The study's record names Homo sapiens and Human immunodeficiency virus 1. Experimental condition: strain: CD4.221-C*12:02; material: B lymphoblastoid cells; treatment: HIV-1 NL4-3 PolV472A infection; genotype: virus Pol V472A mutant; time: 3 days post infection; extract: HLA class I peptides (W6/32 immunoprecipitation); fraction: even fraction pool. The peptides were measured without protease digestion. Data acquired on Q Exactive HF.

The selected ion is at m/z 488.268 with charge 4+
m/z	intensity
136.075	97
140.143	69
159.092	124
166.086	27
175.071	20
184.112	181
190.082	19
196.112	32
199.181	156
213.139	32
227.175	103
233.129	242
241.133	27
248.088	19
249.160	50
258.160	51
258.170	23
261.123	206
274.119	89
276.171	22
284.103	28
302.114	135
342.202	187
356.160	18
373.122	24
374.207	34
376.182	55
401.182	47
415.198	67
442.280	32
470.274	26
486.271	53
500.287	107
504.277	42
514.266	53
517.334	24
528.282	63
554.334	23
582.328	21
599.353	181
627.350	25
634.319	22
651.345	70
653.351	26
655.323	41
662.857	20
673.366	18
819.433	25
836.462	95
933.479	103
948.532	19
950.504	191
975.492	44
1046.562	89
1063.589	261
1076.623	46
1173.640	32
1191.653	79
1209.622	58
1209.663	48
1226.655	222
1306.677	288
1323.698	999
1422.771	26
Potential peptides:
1) ILDWVPYINGKFKKDN	very high, 99%
PTMs: none | Backbone bonds with an ion: 12 of 15 | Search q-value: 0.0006 | Neutral mass: 1949.043 Da | Order taken from the database: G10-K11, D15-N16
Peaks accounted for:
m/z 136.075: imm(Y)
m/z 159.092: imm(W)
m/z 199.181: a2
m/z 227.175: b2
m/z 233.129: PY-CO internal
m/z 248.088: y2
m/z 261.123: PY internal
m/z 274.119: DW-CO internal
m/z 276.171: KF internal
m/z 302.114: DW internal
m/z 342.202: b3
m/z 374.207: PYI internal
m/z 376.182: y3
m/z 401.182: DWV internal
m/z 415.198: LDW internal
m/z 486.271: y4-H2O
m/z 500.287: a4
m/z 504.277: y4
m/z 514.266: LDWV internal
m/z 528.282: b4
m/z 599.353: a5
m/z 627.350: b5
m/z 634.319: y5-NH3
m/z 651.345: y5
m/z 653.351: y11-H2O++
m/z 673.366: PYINGK internal
m/z 819.433: y7-NH3
m/z 836.462: y7
m/z 933.479: y8-NH3
m/z 950.504: y8
m/z 1046.562: y9-NH3
m/z 1063.589: y9
m/z 1209.622: y10-NH3
m/z 1226.655: y10
m/z 1306.677: y11-NH3
m/z 1323.698: y11
m/z 1422.771: y12